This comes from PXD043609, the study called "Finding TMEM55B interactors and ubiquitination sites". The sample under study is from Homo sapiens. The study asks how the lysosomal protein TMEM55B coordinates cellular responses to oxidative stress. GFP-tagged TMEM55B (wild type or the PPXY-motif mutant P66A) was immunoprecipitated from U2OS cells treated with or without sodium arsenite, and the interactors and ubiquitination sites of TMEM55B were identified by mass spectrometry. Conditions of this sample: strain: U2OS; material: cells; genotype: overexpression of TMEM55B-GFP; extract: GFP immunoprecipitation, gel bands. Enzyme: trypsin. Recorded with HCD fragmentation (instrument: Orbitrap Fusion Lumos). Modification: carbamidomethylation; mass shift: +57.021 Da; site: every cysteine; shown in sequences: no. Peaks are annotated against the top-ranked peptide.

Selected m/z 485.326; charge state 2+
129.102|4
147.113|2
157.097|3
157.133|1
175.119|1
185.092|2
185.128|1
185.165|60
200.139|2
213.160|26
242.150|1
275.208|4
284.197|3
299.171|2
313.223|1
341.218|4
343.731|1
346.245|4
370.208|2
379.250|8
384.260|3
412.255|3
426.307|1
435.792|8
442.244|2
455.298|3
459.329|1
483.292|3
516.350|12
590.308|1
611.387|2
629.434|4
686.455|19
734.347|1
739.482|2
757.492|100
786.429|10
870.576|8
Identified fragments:
129.102 y1-H2O
147.113 y1
157.133 int IA-CO
185.128 int IA
185.165 a2
200.139 int AK
213.160 b2
242.150 int IAG
275.208 y2
284.197 b3
299.171 int AGIG
313.223 a4
341.218 b4
343.731 y7++
346.245 y3
379.250 y8++
435.792 y9++
459.329 y4
516.350 y5
629.434 y6
686.455 y7
757.492 y8
870.576 y9
Suggested sequence: VIAGIGLAKK
Match confidence: confident, 99%
Molecular formula: C45H84N12O11
Share of listed intensity explained: 87%
Cleavages seen: 9 of 9
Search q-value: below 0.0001
Precursor neutral mass: 968.637 Da